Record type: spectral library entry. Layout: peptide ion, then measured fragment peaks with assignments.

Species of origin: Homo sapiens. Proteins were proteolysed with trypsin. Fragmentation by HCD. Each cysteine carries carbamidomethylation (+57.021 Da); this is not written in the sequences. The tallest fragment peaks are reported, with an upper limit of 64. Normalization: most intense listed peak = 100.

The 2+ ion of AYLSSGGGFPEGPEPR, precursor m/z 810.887
    moz = 120.081, rel = 42, label = immonium F
    moz = 129.102, rel = 44
    moz = 130.086, rel = 23
    moz = 136.076, rel = 61, label = immonium Y
    moz = 147.113, rel = 43
    moz = 157.133, rel = 10
    moz = 171.113, rel = 9
    moz = 173.128, rel = 12, label = internal-LS-CO
    moz = 175.119, rel = 30, label = y1
    moz = 183.113, rel = 11, label = internal-LS-H2O
    moz = 183.149, rel = 10
    moz = 185.129, rel = 9
    moz = 199.180, rel = 51
    moz = 200.140, rel = 11
    moz = 201.123, rel = 35, label = internal-LS
    moz = 207.113, rel = 61, label = a2
    moz = 211.107, rel = 9
    moz = 215.139, rel = 19
    moz = 227.176, rel = 25
    moz = 228.134, rel = 17
    moz = 229.118, rel = 13
    moz = 235.107, rel = 88, label = b2
    moz = 237.125, rel = 15
    moz = 240.134, rel = 10
    moz = 242.150, rel = 12
    moz = 243.133, rel = 20
    moz = 244.165, rel = 24
    moz = 258.145, rel = 17
    moz = 265.118, rel = 12
    moz = 272.172, rel = 42, label = y2
    moz = 276.156, rel = 9
    moz = 299.172, rel = 11
    moz = 348.192, rel = 25, label = b3
    moz = 357.249, rel = 11
    moz = 439.227, rel = 13
    moz = 459.180, rel = 9
    moz = 497.284, rel = 9
    moz = 555.290, rel = 34, label = y5
    moz = 589.291, rel = 16
    moz = 639.351, rel = 16
    moz = 695.827, rel = 19
    moz = 703.352, rel = 9
    moz = 740.369, rel = 9
    moz = 749.365, rel = 10
    moz = 769.386, rel = 11
    moz = 778.403, rel = 11
    moz = 781.383, rel = 100, label = y7
    moz = 790.399, rel = 11
    moz = 790.727, rel = 12
    moz = 793.400, rel = 9
    moz = 801.893, rel = 13
    moz = 803.420, rel = 11
    moz = 803.910, rel = 12
    moz = 808.893, rel = 24
    moz = 862.453, rel = 12
    moz = 928.448, rel = 11, label = y8
    moz = 985.476, rel = 14, label = y9
    moz = 1009.511, rel = 17
    moz = 1042.492, rel = 23, label = y10
    moz = 1099.518, rel = 49, label = y11
    moz = 1177.565, rel = 16
    moz = 1186.546, rel = 36, label = y12
    moz = 1273.580, rel = 58, label = y13
    moz = 1386.671, rel = 11, label = y14
Estimated probability: 99%

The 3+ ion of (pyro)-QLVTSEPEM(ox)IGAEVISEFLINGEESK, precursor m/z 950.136
    moz = 120.081, rel = 32, label = immonium F
    moz = 129.102, rel = 12, label = y1-H2O
    moz = 130.086, rel = 9, label = y1-NH3
    moz = 136.076, rel = 14
    moz = 147.112, rel = 17, label = y1
    moz = 171.076, rel = 10
    moz = 173.128, rel = 7
    moz = 175.119, rel = 7
    moz = 190.053, rel = 8
    moz = 201.123, rel = 14
    moz = 217.082, rel = 9
    moz = 234.145, rel = 15, label = y2
    moz = 242.150, rel = 7, label = internal-IGA
    moz = 296.198, rel = 13, label = a3
    moz = 300.119, rel = 11
    moz = 324.192, rel = 25, label = b3
    moz = 341.218, rel = 14, label = internal-LIN
    moz = 347.170, rel = 9
    moz = 374.137, rel = 21, label = internal-PEM(ox)
    moz = 382.271, rel = 23
    moz = 407.228, rel = 14, label = b4-H2O
    moz = 425.239, rel = 65, label = b4
    moz = 438.271, rel = 81
    moz = 453.306, rel = 43
    moz = 465.247, rel = 9
    moz = 476.252, rel = 22
    moz = 487.219, rel = 15, label = internal-PEM(ox)I
    moz = 494.261, rel = 13, label = b5-H2O
    moz = 524.345, rel = 26
    moz = 544.235, rel = 8
    moz = 549.249, rel = 17, label = y5
    moz = 581.366, rel = 13
    moz = 615.278, rel = 9, label = internal-PEM(ox)IGA
    moz = 623.297, rel = 10, label = b6-H2O
    moz = 650.390, rel = 8
    moz = 663.293, rel = 36, label = y6
    moz = 710.895, rel = 10
    moz = 721.425, rel = 10
    moz = 734.419, rel = 7
    moz = 744.317, rel = 15
    moz = 776.377, rel = 29, label = y7
    moz = 833.487, rel = 8
    moz = 843.389, rel = 13
    moz = 889.462, rel = 18, label = y8
    moz = 902.509, rel = 53
    moz = 948.483, rel = 100
    moz = 956.467, rel = 10
    moz = 997.476, rel = 9
    moz = 1030.566, rel = 8
    moz = 1031.530, rel = 7
    moz = 1036.531, rel = 21, label = y9
    moz = 1037.521, rel = 11
    moz = 1096.552, rel = 8
    moz = 1104.536, rel = 16, label = y20^2
    moz = 1159.620, rel = 9
    moz = 1160.601, rel = 7
    moz = 1165.581, rel = 10, label = y10
    moz = 1166.565, rel = 8
    moz = 1226.131, rel = 7
    moz = 1230.652, rel = 7
    moz = 1252.607, rel = 30, label = y11
    moz = 1365.684, rel = 15, label = y12
    moz = 1374.701, rel = 9
    moz = 1721.844, rel = 8, label = y16
Estimated probability: 99%